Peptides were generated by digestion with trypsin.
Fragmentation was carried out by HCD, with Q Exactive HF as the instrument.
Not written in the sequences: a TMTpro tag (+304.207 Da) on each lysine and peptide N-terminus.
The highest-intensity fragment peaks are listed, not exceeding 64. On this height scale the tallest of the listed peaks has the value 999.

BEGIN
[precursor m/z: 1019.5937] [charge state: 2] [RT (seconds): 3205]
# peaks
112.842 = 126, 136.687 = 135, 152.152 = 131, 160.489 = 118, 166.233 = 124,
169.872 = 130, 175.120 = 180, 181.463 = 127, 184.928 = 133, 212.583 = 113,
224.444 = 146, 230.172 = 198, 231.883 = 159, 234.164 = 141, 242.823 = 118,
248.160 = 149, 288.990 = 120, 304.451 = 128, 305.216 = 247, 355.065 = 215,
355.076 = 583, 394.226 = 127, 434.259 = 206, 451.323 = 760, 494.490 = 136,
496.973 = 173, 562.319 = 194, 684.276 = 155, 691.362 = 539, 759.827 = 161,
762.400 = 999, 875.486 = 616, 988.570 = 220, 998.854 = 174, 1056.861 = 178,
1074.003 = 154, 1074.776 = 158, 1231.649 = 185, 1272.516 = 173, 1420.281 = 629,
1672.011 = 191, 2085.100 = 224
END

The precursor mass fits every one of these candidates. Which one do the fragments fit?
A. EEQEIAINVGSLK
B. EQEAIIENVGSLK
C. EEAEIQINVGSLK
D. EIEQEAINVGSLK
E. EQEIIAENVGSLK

Select B (EQEAIIENVGSLK). How many b and y ions does each candidate match? 4 for A, 8 for B, 3 for C, 3 for D and 6 for E.

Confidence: almost certain
Peak labels:
305.216  tag ion
434.259  b1
451.323  y1
562.319  b2
691.362  b3
762.400  b4
875.486  b5
988.570  b6
1231.649  b8